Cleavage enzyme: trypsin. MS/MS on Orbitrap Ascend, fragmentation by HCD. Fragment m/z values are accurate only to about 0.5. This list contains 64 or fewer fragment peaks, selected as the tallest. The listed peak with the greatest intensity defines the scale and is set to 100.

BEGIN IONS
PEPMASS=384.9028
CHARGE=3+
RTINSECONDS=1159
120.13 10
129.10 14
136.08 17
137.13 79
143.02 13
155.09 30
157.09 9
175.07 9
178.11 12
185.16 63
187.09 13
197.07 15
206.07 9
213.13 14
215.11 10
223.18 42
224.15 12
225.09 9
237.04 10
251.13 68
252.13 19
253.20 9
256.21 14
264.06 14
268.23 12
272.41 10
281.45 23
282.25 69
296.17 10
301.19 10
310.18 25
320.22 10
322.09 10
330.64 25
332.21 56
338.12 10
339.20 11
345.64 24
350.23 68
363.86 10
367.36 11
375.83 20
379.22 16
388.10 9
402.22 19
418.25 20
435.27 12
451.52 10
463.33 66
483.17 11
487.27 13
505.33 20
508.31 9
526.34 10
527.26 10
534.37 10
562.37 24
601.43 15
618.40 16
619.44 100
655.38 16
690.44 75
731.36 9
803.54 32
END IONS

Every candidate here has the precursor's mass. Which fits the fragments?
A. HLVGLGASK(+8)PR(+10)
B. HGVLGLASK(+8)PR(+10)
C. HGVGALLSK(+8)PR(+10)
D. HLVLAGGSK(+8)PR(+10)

HLVLAGGSK(+8)PR(+10), candidate D.

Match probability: 99%
Ions assigned:
185.16,y1
282.25,y2
418.25,y3
505.33,y4
562.37,y5
619.44,y6
310.18,y6^2
690.44,y7
345.64,y7^2
803.54,y8
402.22,y8^2
508.31,y10^2
251.13,b2
350.23,b3
463.33,b4
534.37,b5
296.17,b6^2
332.21,b3-H2O
223.18,a2
379.22,p-H2O^3